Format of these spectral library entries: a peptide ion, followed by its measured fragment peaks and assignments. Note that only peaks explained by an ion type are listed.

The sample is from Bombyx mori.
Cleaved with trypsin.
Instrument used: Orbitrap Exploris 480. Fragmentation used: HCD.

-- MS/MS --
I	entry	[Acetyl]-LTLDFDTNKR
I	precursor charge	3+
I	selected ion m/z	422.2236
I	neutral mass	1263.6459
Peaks
#1 175.1194|41 "y1"
#2 187.1445|100 "internal TL-CO"
#3 197.1289|13 "internal TL-H2O"
#4 201.1237|15 "internal LD-CO"
#5 215.1398|18 "internal TL"
#6 229.1196|15 "internal LD"
#7 229.1556|24 "a2"
#8 235.1082|29 "internal DF-CO"
#9 239.1389|16 "b2-H2O"
#10 257.1500|15 "b2"
#11 259.6557|11 "y4²⁺"
#12 263.1039|10 "internal DF"
#13 303.2144|12 "y2"
#14 317.1709|10 "y5²⁺"
#15 330.1659|10 "internal TLD"
#16 390.7047|32 "y6²⁺"
#17 400.2302|5 "y3-NH3"
#18 417.2588|14 "y3"
#19 448.2182|31 "y7²⁺"
#20 485.2612|9 "b4"
#21 501.2807|7 "y4-NH3"
#22 504.7612|16 "y8²⁺"
#23 518.3061|46 "y4"
#24 555.2808|5 "y9²⁺"
#25 615.3267|5 "y5-H2O"
#26 633.3328|47 "y5"
#27 780.4016|45 "y6"
#28 877.4227|8 "y7-H2O"
#29 878.4061|12 "y7-NH3"
#30 895.4294|84 "y7"
Certainty: very likely, 85%

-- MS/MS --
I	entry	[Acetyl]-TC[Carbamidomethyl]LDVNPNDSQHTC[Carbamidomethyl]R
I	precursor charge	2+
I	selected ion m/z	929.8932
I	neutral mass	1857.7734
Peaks
#1 158.0932|7 "y1-NH3"
#2 175.1194|100 "y1"
#3 276.1028|9 "a2"
#4 286.0858|31 "b2-H2O"
#5 304.0970|25 "b2"
#6 335.1526|7 "y2"
#7 417.1845|9 "b3"
#8 436.1977|10 "y3"
#9 514.1998|22 "b4-H2O"
#10 532.2074|37 "b4"
#11 557.7410|12 "y9²⁺"
#12 573.2595|10 "y4"
#13 631.2725|7 "b5"
#14 788.3464|21 "y6"
#15 903.3813|9 "y7"
#16 920.9059|7 "parent-H2O²⁺"
#17 1000.4080|7 "y8-NH3"
#18 1097.4478|9 "y9-NH3"
#19 1114.4722|95 "y9"
#20 1211.4999|10 "y10-NH3"
#21 1228.5215|60 "y10"
#22 1327.5865|16 "y11"
#23 1442.6068|21 "y12"
#24 1555.7113|8 "y13"
Certainty: very likely, 90%

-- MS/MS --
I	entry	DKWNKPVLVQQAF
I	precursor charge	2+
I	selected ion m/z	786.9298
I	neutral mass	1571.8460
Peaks
#1 159.0925|25 "imm(W)"
#2 166.0868|45 "y1"
#3 226.1194|44 "b2-H2O"
#4 237.1236|24 "y2"
#5 244.1295|30 "b2"
#6 310.2134|17 "internal PVL"
#7 347.1709|24 "y3-H2O"
#8 430.2114|21 "b3"
#9 672.3497|28 "b5"
#10 769.4131|100 "b6"
#11 981.5571|26 "b8"
#12 1080.6240|43 "b9"
#13 1208.6926|22 "b10"
Certainty: near certain, 99%

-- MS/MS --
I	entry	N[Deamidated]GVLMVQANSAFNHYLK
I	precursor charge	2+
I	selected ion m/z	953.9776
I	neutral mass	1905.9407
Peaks
#1 185.1659|9 "internal VL-CO"
#2 213.1611|9 "internal VL"
#3 228.1349|11 "internal VQ"
#4 244.1301|28 "a3"
#5 260.1985|12 "y2"
#6 272.1250|100 "b3"
#7 344.2015|10 "internal VLM"
#8 357.2151|29 "a4"
#9 385.2097|61 "b4"
#10 488.2554|24 "a5"
#11 516.2502|60 "b5"
#12 560.3223|25 "y4"
#13 615.3218|18 "b6"
#14 674.3685|22 "y5"
#15 743.3726|12 "b7"
#16 821.4330|18 "y6"
#17 892.4777|17 "y7"
#18 979.5055|27 "y8"
#19 1076.5129|10 "y9-NH3"
#20 1093.5459|48 "y9"
#21 1147.5477|16 "y10-NH3"
#22 1164.5876|67 "y10"
#23 1274.6375|14 "y11-H2O"
#24 1275.6167|58 "y11-NH3"
#25 1292.6415|62 "y11"
#26 1374.6909|12 "y12-NH3"
#27 1391.7148|64 "y12"
#28 1505.7289|9 "y13-NH3"
#29 1522.7512|43 "y13"
Certainty: near certain, 98%